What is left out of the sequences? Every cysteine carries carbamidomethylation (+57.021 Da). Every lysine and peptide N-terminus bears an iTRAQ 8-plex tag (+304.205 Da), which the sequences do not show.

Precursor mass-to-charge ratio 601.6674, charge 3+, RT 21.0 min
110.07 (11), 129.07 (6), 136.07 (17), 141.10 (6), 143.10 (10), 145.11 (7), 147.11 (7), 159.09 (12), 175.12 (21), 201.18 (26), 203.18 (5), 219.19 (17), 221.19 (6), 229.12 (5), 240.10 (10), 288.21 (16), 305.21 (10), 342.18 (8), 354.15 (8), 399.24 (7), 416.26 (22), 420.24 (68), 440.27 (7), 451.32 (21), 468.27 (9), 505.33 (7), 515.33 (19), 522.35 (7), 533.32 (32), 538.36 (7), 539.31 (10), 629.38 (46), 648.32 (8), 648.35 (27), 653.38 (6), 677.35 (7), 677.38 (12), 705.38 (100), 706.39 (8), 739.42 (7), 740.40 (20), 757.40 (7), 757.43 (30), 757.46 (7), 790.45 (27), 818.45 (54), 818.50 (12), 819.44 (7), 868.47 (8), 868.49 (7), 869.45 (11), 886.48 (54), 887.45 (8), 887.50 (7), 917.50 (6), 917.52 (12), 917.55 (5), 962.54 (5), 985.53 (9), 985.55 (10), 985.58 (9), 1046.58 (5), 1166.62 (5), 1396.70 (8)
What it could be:
* DIN(deam)GLVEQNVQLR	near certain, 99%
Modified residues: deamidation on N3; Formula: C70[13C]7H131N22[15N]O26; Error: -2.1 ppm; Backbone bonds with an ion: 12 of 12; Observed mass: 1801.980 Da; Residues the ladder does not order: none
Assigned peaks:
y1 175.12
internal IN(deam) 229.12
y2 288.21
internal QNV 342.18
y3-NH3 399.24
y3 416.26
b1 420.24
a2 505.33
y4 515.33
b2 533.32
y5 629.38
b3 648.35
a4 677.38
b4 705.38
y6-NH3 740.40
y6 757.43
b5 818.45
y7-H2O 868.47
y7-NH3 869.45
y7 886.48
b6 917.52
y8 985.55
b7 1046.58

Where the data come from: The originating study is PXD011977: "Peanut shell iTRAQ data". Sample from Arachis hypogaea. For digestion, trypsin was used. Instrument = TripleTOF 5600.